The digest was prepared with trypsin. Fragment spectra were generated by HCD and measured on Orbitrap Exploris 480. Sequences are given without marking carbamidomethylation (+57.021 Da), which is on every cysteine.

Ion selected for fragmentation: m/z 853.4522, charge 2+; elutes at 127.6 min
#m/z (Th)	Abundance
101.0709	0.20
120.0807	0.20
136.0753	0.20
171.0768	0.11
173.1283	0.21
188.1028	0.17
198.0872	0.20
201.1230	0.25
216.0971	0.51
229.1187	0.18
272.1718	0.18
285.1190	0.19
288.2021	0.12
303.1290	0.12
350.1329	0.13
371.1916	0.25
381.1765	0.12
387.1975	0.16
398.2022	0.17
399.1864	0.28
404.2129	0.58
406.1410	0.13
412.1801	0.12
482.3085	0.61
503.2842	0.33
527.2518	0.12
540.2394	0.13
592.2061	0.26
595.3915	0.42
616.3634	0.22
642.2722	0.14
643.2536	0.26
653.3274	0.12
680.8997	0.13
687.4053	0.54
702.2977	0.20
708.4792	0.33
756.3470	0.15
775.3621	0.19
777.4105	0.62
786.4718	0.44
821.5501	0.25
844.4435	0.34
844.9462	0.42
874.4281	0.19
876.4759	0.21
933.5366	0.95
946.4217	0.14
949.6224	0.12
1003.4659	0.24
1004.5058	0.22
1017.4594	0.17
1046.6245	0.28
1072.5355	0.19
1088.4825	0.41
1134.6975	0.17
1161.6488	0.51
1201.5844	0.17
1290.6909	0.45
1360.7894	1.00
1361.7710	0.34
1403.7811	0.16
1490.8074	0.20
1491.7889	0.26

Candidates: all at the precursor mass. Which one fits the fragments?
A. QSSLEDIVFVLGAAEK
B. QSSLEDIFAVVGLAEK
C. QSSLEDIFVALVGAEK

Choice C (QSSLEDIFVALVGAEK). Count of matched b and y ions: 9 for A, 10 for B and 13 for C.

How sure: 0.99
Annotation:
933.5366 → y9
404.2129 → y4
687.4053 → y7
1161.6488 → y11
216.0971 → b2
1290.6909 → y12
786.4718 → y8
844.9462 → p-NH3++
844.4435 → p-H2O++
503.2842 → y5
399.1864 → b4-NH3
1046.6245 → y10
643.2536 → b6-NH3
201.1230 → internal SL
616.3634 → y6
173.1283 → internal SL-CO
120.0807 → imm F
101.0709 → a1
198.0872 → b2-H2O
1490.8074 → y14
285.1190 → b3-H2O
1072.5355 → b10-H2O
229.1187 → internal DI
398.2022 → b4-H2O
188.1028 → a2
1403.7811 → y13
756.3470 → b7-NH3
642.2722 → b6-H2O
527.2518 → b5-H2O
303.1290 → b3